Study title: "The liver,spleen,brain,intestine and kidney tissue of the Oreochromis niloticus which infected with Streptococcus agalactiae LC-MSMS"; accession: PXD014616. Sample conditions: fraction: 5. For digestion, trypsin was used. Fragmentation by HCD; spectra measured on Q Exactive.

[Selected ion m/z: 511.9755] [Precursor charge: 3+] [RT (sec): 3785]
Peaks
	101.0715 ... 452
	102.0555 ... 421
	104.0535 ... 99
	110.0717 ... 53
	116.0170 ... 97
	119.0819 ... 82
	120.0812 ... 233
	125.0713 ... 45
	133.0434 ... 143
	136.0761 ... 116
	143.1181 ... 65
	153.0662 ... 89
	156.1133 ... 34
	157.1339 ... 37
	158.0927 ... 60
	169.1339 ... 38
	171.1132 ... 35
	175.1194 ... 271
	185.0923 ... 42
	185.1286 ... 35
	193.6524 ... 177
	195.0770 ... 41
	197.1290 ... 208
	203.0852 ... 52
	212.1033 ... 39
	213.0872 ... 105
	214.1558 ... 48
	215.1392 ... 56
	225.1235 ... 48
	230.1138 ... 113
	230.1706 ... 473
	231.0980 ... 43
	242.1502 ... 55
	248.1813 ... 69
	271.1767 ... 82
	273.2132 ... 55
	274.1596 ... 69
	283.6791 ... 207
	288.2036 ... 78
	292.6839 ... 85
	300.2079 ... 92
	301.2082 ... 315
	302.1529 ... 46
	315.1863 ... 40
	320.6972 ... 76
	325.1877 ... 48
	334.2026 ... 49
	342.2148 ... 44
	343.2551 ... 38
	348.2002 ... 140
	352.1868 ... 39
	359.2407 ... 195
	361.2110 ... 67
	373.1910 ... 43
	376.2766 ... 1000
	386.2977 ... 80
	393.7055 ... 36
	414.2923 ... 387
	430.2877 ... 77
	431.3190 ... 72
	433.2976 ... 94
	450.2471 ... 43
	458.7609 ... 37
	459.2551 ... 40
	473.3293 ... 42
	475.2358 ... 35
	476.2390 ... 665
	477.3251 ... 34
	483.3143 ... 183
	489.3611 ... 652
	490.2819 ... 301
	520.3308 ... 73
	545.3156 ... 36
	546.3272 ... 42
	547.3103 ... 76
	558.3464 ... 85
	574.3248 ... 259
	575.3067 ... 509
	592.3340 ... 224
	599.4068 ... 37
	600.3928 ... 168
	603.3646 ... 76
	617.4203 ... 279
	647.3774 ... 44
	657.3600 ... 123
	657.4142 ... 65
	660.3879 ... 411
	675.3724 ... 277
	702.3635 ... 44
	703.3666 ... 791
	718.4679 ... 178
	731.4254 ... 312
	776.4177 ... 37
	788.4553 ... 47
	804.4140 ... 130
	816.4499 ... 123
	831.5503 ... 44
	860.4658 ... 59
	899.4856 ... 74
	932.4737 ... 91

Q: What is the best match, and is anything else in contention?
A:
- [TMT6plex]-MDVQLTQLK[TMT6plex] (99%)

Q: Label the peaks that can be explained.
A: y1 at 376.2766; y2 at 489.3611; y3 at 617.4203; y4 at 718.4679; y5 at 831.5503; b1 at 361.2110; b2 at 476.2390; b3 at 575.3067; b4 at 703.3666; b5 at 816.4499; y3-H2O at 599.4068; y3-NH3 at 600.3928; b6-H2O at 899.4856; a3 at 547.3103; a5 at 788.4553; imm Q at 101.0715; imm M at 104.0535; tag ion at 230.1706
Another precursor seems to contribute: [TMT6plex]-AIC[Carbamidomethyl]TEAGLMALR [z=3] - y1 at 175.1194; y2 at 288.2036; y3 at 359.2407; b2 at 414.2923; y4 at 490.2819; b3 at 574.3248; y5 at 603.3646; y6 at 660.3879; b4 at 675.3724; y7 at 731.4254; b5 at 804.4140; y8 at 860.4658; b7 at 932.4737